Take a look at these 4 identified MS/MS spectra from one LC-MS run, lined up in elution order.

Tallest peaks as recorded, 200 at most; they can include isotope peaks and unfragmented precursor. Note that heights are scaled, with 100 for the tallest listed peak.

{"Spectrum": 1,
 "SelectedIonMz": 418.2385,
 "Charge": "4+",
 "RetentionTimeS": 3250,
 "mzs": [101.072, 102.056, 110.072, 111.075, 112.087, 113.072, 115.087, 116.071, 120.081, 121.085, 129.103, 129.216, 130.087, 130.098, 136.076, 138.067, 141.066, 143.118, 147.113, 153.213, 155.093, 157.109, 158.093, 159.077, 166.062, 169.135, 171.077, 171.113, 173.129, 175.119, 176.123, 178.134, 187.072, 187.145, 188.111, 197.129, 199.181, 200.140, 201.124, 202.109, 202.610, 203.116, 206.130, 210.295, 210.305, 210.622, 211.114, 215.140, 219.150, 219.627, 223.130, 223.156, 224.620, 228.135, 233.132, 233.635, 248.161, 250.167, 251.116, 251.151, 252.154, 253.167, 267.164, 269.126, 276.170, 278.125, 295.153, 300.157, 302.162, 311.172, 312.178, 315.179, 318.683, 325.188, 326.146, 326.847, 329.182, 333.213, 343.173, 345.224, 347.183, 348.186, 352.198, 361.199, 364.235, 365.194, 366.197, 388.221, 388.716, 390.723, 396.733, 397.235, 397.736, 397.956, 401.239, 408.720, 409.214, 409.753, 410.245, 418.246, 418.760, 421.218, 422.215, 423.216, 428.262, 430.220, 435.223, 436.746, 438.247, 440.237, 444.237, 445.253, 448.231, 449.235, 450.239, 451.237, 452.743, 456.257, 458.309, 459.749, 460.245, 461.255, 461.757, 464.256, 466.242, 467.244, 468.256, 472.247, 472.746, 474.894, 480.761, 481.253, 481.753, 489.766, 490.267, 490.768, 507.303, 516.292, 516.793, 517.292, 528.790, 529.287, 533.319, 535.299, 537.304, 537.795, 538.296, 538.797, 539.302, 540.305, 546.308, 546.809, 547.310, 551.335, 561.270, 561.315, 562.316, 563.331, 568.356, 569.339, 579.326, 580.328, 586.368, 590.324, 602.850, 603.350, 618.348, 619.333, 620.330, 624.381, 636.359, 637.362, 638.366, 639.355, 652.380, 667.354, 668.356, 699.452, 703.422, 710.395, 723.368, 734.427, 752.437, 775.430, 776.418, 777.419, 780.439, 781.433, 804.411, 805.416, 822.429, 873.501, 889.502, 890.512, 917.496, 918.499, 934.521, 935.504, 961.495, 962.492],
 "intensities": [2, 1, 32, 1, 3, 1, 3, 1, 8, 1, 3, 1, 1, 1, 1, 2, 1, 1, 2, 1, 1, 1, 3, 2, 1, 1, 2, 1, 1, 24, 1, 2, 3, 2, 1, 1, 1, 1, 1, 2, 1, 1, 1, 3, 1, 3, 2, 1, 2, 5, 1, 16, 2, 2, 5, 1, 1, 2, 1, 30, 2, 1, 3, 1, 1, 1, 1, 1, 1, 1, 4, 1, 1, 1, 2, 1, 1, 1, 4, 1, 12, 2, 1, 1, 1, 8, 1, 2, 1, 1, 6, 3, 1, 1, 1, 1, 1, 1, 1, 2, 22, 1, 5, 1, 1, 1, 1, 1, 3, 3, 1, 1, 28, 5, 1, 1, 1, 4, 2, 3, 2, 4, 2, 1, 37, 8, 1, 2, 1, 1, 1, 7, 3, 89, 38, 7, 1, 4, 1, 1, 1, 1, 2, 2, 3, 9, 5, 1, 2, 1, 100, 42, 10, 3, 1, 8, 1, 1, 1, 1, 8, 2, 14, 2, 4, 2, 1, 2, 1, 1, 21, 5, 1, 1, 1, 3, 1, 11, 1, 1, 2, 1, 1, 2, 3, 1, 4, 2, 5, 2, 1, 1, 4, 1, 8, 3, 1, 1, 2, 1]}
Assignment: HLNTLLGERPVQHR (very strong, 99%)
Theoretical neutral mass: 1668.9172 Da; Stretches of unproven order: H1-L2, P10-V11
Fragment assignments: 101.072 [Imm-Q] | 102.056 [Imm-E] | 110.072 [Imm-H] | 111.075 [Imm-H isotope] | 112.087 [Imm-R-NH3] | 143.118 [int(LG-CO)] | 157.109 [y1-H2O] | 158.093 [y1-NH3] | 159.077 [int(GE-CO)] | 169.135 [int(PV-CO)] | 171.113 [int(LG)] | 175.119 [y1] | 176.123 [y1 isotope] | 187.072 [int(GE)] | 187.145 [int(TL-CO)] | 197.129 [int(PV)] | 200.140 [int(LN-CO)] | 215.140 [int(TL)] | 223.156 [a2] | 224.620 [b4-H2O 2+] | 228.135 [int(LN)] | 251.151 [b2] | 252.154 [b2 isotope] | 295.153 [y2-NH3] | 300.157 [int(LGE)] | 311.172 [int(LNT-H2O)] | 312.178 [y2] | 318.683 [y5 2+] | 325.188 [int(PVQ)] | 326.847 [y8 3+] | 329.182 [int(LNT)] | 343.173 [int(GER)] | 347.183 [b3-H2O] | 348.186 [b3-H2O isotope] | 365.194 [b3] | 366.197 [b3 isotope] | 388.221 [y6-NH3 2+] | 396.733 [y6 2+] | 397.235 [y6 2+ isotope] | 397.736 [y6 2+ 2nd isotope] | 438.247 [a4] | 440.237 [y3] | 448.231 [b4-H2O] | 449.235 [b4-H2O isotope] | 450.239 [b4-H2O 2nd isotope] | 452.743 [y7-NH3 2+] | 456.257 [int(LGER)] | 461.255 [y7 2+] | 461.757 [y7 2+ isotope] | 466.242 [b4] | 467.244 [b4 isotope] | 480.761 [y8-H2O 2+] | 481.253 [y8-NH3 2+] | 481.753 [y8-NH3 2+ isotope] | 489.766 [y8 2+] | 490.267 [y8 2+ isotope] | 490.768 [y8 2+ 2nd isotope] | 537.304 [y9-H2O 2+] | 537.795 [y9-NH3 2+] | 538.296 [y9-NH3 2+ isotope] | 538.797 [y9-NH3 2+ 2nd isotope] | 546.308 [y9 2+] | 546.809 [y9 2+ isotope] | 547.310 [y9 2+ 2nd isotope] | 561.315 [b5-H2O] | 562.316 [b5-H2O isotope] | 579.326 [b5] | 580.328 [b5 isotope] | 602.850 [y10 2+] | 603.350 [y10 2+ isotope] | 619.333 [y5-NH3] | 636.359 [y5] | 637.362 [y5 isotope] | 638.366 [y5 2nd isotope] | 710.395 [y12 2+] | 775.430 [y6-NH3] | 961.495 [y8-NH3] | 962.492 [y8-NH3 isotope]

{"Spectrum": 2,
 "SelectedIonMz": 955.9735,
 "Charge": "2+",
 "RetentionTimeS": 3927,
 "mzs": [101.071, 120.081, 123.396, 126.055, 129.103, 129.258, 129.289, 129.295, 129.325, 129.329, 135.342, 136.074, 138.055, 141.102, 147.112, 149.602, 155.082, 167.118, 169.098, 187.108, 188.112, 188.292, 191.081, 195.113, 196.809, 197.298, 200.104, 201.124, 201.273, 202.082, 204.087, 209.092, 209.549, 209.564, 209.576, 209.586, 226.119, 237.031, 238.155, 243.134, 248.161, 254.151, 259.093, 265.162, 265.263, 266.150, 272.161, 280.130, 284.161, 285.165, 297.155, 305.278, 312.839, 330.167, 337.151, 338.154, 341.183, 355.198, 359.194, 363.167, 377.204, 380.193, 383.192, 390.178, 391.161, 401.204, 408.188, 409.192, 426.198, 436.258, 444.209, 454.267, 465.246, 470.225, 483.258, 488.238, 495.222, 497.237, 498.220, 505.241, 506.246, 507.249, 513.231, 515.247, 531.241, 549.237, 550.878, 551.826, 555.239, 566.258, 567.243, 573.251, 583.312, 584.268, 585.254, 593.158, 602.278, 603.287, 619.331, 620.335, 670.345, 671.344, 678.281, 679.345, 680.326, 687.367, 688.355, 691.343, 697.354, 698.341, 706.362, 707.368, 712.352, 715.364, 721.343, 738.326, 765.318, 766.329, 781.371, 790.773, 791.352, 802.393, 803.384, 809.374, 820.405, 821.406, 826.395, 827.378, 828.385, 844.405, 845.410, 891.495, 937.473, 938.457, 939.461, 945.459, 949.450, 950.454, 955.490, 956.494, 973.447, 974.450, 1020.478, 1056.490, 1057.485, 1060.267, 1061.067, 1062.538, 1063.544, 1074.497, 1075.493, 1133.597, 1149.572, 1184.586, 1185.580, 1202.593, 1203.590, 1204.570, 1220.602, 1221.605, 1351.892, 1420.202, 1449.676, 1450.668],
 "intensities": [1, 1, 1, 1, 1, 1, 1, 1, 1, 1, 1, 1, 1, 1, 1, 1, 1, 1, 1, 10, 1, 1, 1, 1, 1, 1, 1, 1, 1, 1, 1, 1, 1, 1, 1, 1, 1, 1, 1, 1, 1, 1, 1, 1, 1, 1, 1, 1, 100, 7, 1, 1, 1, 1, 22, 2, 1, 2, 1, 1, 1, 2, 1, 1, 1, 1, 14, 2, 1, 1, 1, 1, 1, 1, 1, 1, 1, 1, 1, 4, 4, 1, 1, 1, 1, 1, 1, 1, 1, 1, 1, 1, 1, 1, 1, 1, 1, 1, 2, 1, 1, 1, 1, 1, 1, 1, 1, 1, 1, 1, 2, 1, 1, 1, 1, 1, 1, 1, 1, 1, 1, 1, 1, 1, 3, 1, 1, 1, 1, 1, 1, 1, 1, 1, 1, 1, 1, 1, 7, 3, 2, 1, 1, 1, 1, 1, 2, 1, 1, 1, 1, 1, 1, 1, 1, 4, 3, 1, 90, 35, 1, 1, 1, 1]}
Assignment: SQLSM(ox)KASLENSLEETK (strong, 90%)
Theoretical neutral mass: 1909.9303 Da; Stretches of unproven order: S1-K6
Fragment assignments: 101.071 [Imm-Q] | 129.103 [y1-H2O] | 147.112 [y1] | 248.161 [y2] | 254.151 [int(ASL-H2O)] | 272.161 [int(ASL)] | 330.167 [int(SLE)] | 359.194 [y3-H2O] | 363.167 [int(SM(ox)K)] | 377.204 [y3] | 401.204 [int(ASLE)] | 444.209 [int(SLEN)] | 488.238 [y4-H2O] | 506.246 [y4] | 507.249 [y4 isotope] | 619.331 [y5] | 620.335 [y5 isotope] | 688.355 [y6-H2O] | 691.343 [b6] | 706.362 [y6] | 707.368 [y6 isotope] | 802.393 [y7-H2O] | 803.384 [y7-NH3] | 820.405 [y7] | 821.406 [y7 isotope] | 949.450 [y8] | 950.454 [y8 isotope] | 1062.538 [y9] | 1063.544 [y9 isotope] | 1149.572 [y10] | 1202.593 [y11-H2O] | 1203.590 [y11-H2O isotope] | 1220.602 [y11] | 1221.605 [y11 isotope]

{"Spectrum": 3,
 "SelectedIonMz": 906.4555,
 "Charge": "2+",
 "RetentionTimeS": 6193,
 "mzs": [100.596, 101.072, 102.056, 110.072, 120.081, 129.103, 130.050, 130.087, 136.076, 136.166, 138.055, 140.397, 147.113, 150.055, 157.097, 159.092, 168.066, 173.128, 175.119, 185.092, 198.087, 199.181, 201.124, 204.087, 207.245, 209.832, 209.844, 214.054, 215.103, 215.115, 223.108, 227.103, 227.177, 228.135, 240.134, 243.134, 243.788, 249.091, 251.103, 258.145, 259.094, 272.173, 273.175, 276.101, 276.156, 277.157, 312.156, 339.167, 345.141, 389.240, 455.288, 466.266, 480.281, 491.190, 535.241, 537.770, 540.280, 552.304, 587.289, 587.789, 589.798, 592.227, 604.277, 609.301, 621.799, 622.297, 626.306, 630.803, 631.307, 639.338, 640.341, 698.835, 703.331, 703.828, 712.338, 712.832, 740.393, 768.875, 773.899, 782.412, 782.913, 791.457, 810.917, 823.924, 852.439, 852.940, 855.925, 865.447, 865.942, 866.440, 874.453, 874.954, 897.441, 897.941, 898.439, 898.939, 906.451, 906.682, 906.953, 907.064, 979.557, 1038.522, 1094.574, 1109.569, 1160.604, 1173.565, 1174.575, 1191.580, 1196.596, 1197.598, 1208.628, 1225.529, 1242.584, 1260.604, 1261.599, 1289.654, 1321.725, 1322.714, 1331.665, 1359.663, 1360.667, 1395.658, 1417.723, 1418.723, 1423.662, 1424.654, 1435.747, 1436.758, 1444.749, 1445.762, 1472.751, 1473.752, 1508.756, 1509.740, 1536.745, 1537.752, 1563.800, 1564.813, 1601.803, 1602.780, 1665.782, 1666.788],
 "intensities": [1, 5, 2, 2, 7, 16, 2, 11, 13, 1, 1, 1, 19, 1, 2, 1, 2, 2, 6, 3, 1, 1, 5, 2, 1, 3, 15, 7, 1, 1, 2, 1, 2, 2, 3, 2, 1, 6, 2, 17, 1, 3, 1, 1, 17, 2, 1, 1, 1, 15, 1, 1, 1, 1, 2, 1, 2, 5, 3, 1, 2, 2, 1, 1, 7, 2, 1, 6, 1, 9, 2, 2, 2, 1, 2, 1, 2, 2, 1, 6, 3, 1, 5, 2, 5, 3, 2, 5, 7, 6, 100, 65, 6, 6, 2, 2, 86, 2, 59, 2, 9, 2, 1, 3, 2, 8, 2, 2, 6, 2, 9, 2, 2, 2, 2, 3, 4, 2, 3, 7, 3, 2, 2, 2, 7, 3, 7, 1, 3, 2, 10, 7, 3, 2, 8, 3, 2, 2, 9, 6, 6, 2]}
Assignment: TM(ox)QNLNDRLASYLEK (very strong, 99%)
Theoretical neutral mass: 1810.8883 Da; Stretches of unproven order: R8-A10
Fragment assignments: 101.072 [Imm-Q] | 102.056 [Imm-E] | 129.103 [y1-H2O] | 130.087 [y1-NH3] | 136.076 [Imm-Y] | 147.113 [y1] | 185.092 [b2-CH4SO] | 223.108 [int(SY-CO)] | 228.135 [int(NL)] | 243.134 [int(LE)] | 249.091 [b2] | 251.103 [int(SY)] | 258.145 [y2-H2O] | 276.101 [int(M(ox)Q)] | 276.156 [y2] | 277.157 [int(YL)] | 389.240 [y3] | 491.190 [b4] | 540.280 [b5-CH4SO] | 552.304 [y4] | 587.289 [b10 2+] | 587.789 [b10 2+ isotope] | 604.277 [b5] | 621.799 [b11-H2O 2+] | 622.297 [b11-H2O 2+ isotope] | 630.803 [b11 2+] | 631.307 [b11 2+ isotope] | 639.338 [y5] | 640.341 [y5 isotope] | 703.331 [b12-H2O 2+] | 703.828 [b12-H2O 2+ isotope] | 712.338 [b12 2+] | 768.875 [b13 2+] | 773.899 [y13-NH3 2+] | 782.412 [y13 2+] | 782.913 [y13 2+ isotope] | 823.924 [y14-CH4SO 2+] | 855.925 [y14 2+] | 874.453 [precursor-CH4SO 2+] | 874.954 [precursor-CH4SO 2+ isotope] | 897.441 [precursor-H2O 2+] | 897.941 [precursor-H2O 2+ isotope] | 898.439 [precursor-H2O 2+ 2nd isotope] | 898.939 [precursor-H2O 2+ 3rd isotope] | 906.451 [precursor 2+] | 906.953 [precursor 2+ isotope] | 979.557 [y8] | 1094.574 [y9] | 1109.569 [b10-CH4SO] | 1173.565 [b10] | 1174.575 [b10 isotope] | 1196.596 [b11-CH4SO] | 1197.598 [b11-CH4SO isotope] | 1208.628 [y10] | 1242.584 [b11-H2O] | 1260.604 [b11] | 1261.599 [b11 isotope] | 1321.725 [y11] | 1359.663 [b12-CH4SO] | 1360.667 [b12-CH4SO isotope] | 1418.723 [y12-NH3] | 1423.662 [b12] | 1424.654 [b12 isotope] | 1435.747 [y12] | 1436.758 [y12 isotope] | 1472.751 [b13-CH4SO] | 1473.752 [b13-CH4SO isotope] | 1508.756 [a13] | 1536.745 [b13] | 1537.752 [b13 isotope] | 1563.800 [y13] | 1564.813 [y13 isotope] | 1601.803 [b14-CH4SO] | 1665.782 [b14] | 1666.788 [b14 isotope]

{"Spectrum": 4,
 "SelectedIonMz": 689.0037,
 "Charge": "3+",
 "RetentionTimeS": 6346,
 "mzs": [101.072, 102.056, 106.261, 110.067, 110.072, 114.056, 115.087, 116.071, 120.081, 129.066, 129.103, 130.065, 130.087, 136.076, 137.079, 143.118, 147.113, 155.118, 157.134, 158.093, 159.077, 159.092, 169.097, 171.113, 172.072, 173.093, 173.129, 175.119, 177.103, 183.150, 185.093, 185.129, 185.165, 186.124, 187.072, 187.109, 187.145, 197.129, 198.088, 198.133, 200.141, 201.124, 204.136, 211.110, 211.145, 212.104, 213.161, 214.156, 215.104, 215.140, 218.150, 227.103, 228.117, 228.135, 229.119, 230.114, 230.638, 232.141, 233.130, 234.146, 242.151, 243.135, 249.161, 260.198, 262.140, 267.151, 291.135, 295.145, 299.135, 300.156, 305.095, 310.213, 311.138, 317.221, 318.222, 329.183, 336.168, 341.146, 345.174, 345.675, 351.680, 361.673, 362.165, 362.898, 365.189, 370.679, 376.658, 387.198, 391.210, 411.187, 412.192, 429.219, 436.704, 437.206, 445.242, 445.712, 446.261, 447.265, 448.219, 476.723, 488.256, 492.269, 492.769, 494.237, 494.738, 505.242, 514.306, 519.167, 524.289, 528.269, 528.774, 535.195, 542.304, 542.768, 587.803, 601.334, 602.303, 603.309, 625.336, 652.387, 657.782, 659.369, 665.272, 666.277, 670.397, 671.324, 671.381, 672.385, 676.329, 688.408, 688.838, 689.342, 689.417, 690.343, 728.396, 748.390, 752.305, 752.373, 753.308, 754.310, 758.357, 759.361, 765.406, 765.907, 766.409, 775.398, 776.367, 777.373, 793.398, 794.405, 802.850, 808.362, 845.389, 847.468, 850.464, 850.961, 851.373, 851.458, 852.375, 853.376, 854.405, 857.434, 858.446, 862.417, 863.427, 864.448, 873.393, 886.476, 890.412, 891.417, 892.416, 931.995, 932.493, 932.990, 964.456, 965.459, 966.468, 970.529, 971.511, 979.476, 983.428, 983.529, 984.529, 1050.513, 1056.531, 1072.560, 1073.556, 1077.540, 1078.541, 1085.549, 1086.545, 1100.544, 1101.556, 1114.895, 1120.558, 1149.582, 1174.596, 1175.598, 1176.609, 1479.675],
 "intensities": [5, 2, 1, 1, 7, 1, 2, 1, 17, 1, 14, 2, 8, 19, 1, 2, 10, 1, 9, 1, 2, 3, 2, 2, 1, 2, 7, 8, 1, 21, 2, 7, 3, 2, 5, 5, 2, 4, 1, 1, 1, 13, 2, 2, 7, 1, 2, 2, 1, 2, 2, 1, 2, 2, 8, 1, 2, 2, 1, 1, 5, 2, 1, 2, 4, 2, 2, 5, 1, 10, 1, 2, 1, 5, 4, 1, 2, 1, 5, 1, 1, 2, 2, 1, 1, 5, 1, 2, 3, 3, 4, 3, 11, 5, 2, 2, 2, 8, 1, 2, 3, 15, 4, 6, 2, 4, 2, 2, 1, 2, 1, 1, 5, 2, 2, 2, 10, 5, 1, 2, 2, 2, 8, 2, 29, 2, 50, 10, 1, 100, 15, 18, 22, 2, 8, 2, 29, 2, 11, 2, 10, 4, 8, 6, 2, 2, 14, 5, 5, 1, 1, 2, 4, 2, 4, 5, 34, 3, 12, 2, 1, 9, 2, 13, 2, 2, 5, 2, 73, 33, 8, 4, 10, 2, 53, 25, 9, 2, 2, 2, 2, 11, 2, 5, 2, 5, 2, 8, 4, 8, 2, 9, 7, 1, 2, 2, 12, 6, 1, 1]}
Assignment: RFSPNSSNPIIVSC(cam)GWDK isolated at M+1 (strong, 90%)
Theoretical neutral mass: 2062.9895 Da; Stretches of unproven order: R1-S3, P4-N5
Fragment assignments: 120.081 [Imm-F] | 129.103 [y1-H2O] | 130.087 [y1-NH3] | 147.113 [y1] | 159.092 [Imm-W] | 169.097 [int(VS-H2O)] | 183.150 [int(PI-CO)] | 185.093 [int(SP)] | 185.165 [int(IV-CO)] | 187.109 [int(VS)] | 211.145 [int(PI)] | 212.104 [int(PN)] | 213.161 [int(IV)] | 262.140 [y2] | 299.135 [int(SPN)] | 305.095 [int(SC(cam)G)] | 336.168 [b6-H2O 2+] | 345.174 [b6 2+] | 345.675 [b6 2+ isotope] | 376.658 [y6 2+] | 391.210 [b3] | 436.704 [b8-H2O 2+] | 437.206 [b8-H2O 2+ isotope] | 445.712 [b8 2+] | 448.219 [y3] | 494.237 [b9 2+] | 494.738 [b9 2+ isotope] | 505.242 [y4] | 519.167 [int(C(cam)GWD)] | 587.803 [y10 2+] | 602.303 [b5] | 603.309 [b5 isotope] | 665.272 [y5] | 666.277 [y5 isotope] | 671.324 [b6-H2O] | 752.305 [y6] | 753.308 [y6 isotope] | 754.310 [y6 2nd isotope] | 758.357 [b7-H2O] | 759.361 [b7-H2O isotope] | 776.367 [b7] | 777.373 [b7 isotope] | 851.373 [y7] | 852.375 [y7 isotope] | 853.376 [y7 2nd isotope] | 862.417 [a8] | 863.427 [a8 isotope] | 873.393 [b8-NH3] | 890.412 [b8] | 891.417 [b8 isotope] | 892.416 [b8 2nd isotope] | 964.456 [y8] | 965.459 [y8 isotope] | 966.468 [y8 2nd isotope] | 1072.560 [a10] | 1073.556 [a10 isotope] | 1077.540 [y9] | 1078.541 [y9 isotope] | 1100.544 [b10] | 1101.556 [b10 isotope] | 1174.596 [y10] | 1175.598 [y10 isotope] | 1176.609 [y10 2nd isotope]

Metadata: Species of origin: Homo sapiens. Recorded for this sample: material: stimulated saliva; extract: LysC and trypsin digest; method: nano-LC C18 reversed phase, Q Exactive HF, top12 DDA HCD. Fragmented using HCD.